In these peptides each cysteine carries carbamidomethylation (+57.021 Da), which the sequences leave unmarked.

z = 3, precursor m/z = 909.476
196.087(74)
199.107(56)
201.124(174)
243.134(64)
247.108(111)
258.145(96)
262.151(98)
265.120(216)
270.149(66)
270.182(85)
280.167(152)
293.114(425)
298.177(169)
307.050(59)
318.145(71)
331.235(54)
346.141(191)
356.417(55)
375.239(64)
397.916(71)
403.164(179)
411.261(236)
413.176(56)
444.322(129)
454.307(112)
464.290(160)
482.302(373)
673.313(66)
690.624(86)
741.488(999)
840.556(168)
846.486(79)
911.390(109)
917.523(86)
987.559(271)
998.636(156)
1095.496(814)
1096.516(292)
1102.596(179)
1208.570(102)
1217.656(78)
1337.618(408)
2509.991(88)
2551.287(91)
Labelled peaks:
y3: 331.235
y4: 444.322
y7: 741.488
y8: 840.556
y10: 998.636
b8: 911.390
b10: 1095.496
b11: 1208.570
b12: 1337.618
internal-VSA: 258.145
internal-VPT-H2O: 280.167
internal-VPT: 298.177
internal-PTVL: 411.261
internal-PTVLA: 482.302
First choice: VDIDDHTDLAIEYEVSAVPTVLAIK (prob. 90%)
Mods: none
Formula: C122H196N28O42
Matched intensity: 52%
Bond coverage: 9 of 24
Source protein: Thioredoxin, mitochondrial (Txn2, P97493)
Residues: 116-140
Taxon: Mus musculus
Precursor neutral mass: 2725.406 Da
Order not shown by the fragments: V1-D8, L9-A10, Y13-V15, S16-A17, P19-V21, A23-K25

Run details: Source organism: Mus musculus. Conditions of this sample: material: heart mitochondria; extract: digitonin, BN-PAGE gel slices. Digestion enzyme: trypsin. Data were collected on Q Exactive. Fragment peaks have been charge-reduced to 1+ wherever their charge could be determined.